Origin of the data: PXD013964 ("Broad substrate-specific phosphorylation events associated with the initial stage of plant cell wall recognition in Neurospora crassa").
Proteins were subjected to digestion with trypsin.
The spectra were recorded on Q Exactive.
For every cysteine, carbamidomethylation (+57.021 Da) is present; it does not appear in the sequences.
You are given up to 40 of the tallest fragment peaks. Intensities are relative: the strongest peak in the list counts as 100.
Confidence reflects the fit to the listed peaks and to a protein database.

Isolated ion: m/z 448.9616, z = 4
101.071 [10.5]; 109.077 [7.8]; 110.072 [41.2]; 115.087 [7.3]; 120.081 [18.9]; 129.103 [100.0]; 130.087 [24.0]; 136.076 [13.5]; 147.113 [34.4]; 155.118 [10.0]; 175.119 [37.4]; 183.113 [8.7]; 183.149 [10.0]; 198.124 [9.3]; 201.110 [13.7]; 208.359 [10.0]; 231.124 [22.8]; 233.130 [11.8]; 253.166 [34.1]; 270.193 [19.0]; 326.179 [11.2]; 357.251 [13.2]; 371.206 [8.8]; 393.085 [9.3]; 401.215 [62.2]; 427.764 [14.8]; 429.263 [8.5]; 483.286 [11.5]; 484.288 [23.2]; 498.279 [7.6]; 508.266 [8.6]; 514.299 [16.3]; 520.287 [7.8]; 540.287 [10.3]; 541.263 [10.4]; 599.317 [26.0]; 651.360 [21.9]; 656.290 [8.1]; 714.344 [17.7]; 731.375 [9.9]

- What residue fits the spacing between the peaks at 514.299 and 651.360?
  gap=137.061; residue=histidine (H); residue mass=137.059

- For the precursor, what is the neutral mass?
  By the relation M = (m/z − 1.00728) × 4, M is 1791.817 Da.

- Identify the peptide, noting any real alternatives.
  KS(ph)LDDDPYKHLPER
Probability: 99%
Competing matches: none

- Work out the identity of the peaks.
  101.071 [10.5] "n/a"; 109.077 [7.8] "n/a"; 110.072 [41.2] "imm H"; 115.087 [7.3] "n/a"; 120.081 [18.9] "n/a"; 129.103 [100.0] "n/a"; 130.087 [24.0] "n/a"; 136.076 [13.5] "imm Y"; 147.113 [34.4] "n/a"; 155.118 [10.0] "n/a"; 175.119 [37.4] "y1+"; 183.113 [8.7] "n/a"; 183.149 [10.0] "n/a"; 198.124 [9.3] "b2-H3PO4+"; 201.110 [13.7] "y3++"; 208.359 [10.0] "n/a"; 231.124 [22.8] "n/a"; 233.130 [11.8] "n/a"; 253.166 [34.1] "n/a"; 270.193 [19.0] "n/a"; 326.179 [11.2] "y5++"; 357.251 [13.2] "n/a"; 371.206 [8.8] "n/a"; 393.085 [9.3] "n/a"; 401.215 [62.2] "y3+"; 427.764 [14.8] "n/a"; 429.263 [8.5] "n/a"; 483.286 [11.5] "n/a"; 484.288 [23.2] "n/a"; 498.279 [7.6] "n/a"; 508.266 [8.6] "n/a"; 514.299 [16.3] "y4+"; 520.287 [7.8] "y8++"; 540.287 [10.3] "n/a"; 541.263 [10.4] "b5-H3PO4+"; 599.317 [26.0] "n/a"; 651.360 [21.9] "y5+"; 656.290 [8.1] "b6-H3PO4+"; 714.344 [17.7] "n/a"; 731.375 [9.9] "n/a"

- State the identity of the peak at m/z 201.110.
  It is y3++ at m/z 201.110: the last 3 residues (PER), charge 2+.

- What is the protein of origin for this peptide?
  Multidrug resistance protein MDR (NCU07546, Q7RVS1), residues 50 to 63.

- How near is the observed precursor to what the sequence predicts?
  Taking 448.9621 as the calculated m/z, the error equals -1.1 ppm.

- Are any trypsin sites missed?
  The chain stayed uncut after K1 and K9, which makes 2.